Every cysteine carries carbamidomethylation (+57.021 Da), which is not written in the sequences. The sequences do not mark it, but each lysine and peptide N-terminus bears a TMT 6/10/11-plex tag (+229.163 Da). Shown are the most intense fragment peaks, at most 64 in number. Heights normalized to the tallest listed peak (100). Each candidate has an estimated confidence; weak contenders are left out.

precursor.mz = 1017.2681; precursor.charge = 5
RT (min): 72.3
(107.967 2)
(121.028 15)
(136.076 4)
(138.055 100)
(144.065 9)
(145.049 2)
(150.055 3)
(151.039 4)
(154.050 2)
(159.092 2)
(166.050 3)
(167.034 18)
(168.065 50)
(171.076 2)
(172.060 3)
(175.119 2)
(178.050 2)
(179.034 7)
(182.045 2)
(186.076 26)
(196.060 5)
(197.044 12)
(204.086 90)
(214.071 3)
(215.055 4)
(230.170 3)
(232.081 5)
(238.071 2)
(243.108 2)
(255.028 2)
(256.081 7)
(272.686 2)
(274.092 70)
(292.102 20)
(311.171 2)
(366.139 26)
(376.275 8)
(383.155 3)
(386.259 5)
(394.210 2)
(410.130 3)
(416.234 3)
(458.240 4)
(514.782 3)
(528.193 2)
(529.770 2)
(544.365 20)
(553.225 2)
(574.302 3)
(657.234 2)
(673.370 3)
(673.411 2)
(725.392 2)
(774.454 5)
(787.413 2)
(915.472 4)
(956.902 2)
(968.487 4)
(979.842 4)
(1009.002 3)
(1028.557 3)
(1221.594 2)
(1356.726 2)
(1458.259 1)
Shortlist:
- ADGTVNQIEGEATPVNLTEPAK with an N-glycan of about 2368 Da, composition not settled, taking the precursor as the M+2 isotope peak: 0.90
Peak annotations:
HexNAc fragment oxonium 138.06
HexNAc fragment oxonium 144.07
HexNAc-2H2O oxonium 168.07
HexNAc-H2O oxonium 186.08
HexNAc oxonium 204.09
whole tag 230.17
NQ internal 243.11
y_3++ 272.69
NeuAc-H2O oxonium 274.09
NeuAc oxonium 292.10
PVN internal 311.17
HexHexNAc oxonium 366.14
y_1+ 376.28
b_2+ 416.23
Hex2HexNAc oxonium 528.19
y_3+ 544.37
b_4+ 574.30
HexHexNAcNeuAc oxonium 657.23
b_5+ 673.37
y_4+ 673.41
y_5+ 774.45
b_6+ 787.41
b_7+ 915.47
b_8+ 1028.56
Y0++ 1356.73
Y1++ 1458.26

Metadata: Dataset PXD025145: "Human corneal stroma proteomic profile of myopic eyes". The biological material was derived from Homo sapiens. Sample conditions: run type: fraction series; material: corneal stroma tissue (surgical lenticule); clinical group: myopia; tmt channels: low myopia (3 pools) and high myopia (3 pools); fraction: fraction 2. The peptides come from proteins digested with trypsin. For these measurements the instrument was Q Exactive and fragmentation was done by HCD.